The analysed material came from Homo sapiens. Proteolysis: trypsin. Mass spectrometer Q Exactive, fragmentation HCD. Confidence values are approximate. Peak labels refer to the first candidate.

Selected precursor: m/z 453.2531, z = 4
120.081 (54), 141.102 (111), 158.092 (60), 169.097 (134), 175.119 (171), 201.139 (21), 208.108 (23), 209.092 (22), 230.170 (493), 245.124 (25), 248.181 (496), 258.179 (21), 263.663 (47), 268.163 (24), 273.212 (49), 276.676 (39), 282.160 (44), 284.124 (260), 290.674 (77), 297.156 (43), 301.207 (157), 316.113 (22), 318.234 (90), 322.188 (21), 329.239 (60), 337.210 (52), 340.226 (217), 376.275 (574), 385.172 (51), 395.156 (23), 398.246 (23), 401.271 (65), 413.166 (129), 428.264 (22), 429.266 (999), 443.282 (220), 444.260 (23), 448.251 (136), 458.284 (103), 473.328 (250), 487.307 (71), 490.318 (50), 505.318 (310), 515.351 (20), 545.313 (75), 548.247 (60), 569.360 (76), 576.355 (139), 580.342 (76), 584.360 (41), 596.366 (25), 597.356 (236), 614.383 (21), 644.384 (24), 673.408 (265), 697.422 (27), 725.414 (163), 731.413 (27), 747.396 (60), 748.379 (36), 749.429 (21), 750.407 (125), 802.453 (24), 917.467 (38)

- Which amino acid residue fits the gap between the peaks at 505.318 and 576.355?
  The residue mass of alanine (A) is 71.037, which matches the gap of 71.037.

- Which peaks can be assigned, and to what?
  * 376.275 = y(1)
* 505.318 = y(2)
* 576.355 = y(3)
* 673.408 = y(4)
* 337.210 = y(4)^2+
* 802.453 = y(5)
* 301.207 = b(1)
* 429.266 = b(2)
* 597.356 = b(4)
* 725.414 = b(5)
* 487.307 = y(2)-18
* 273.212 = a(1)
* 401.271 = a(2)
* 569.360 = a(4)
* 697.422 = a(5)
* 141.102 = PA-28 internal
* 169.097 = PA internal
* 284.124 = PAD internal
* 297.156 = QPA internal
* 316.113 = ADE internal
* 413.166 = PADE internal
* 230.170 = cleaved tag

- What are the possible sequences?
  [TMT6plex]-AQPAQPADEPAEK[TMT6plex]
Confidence: 90%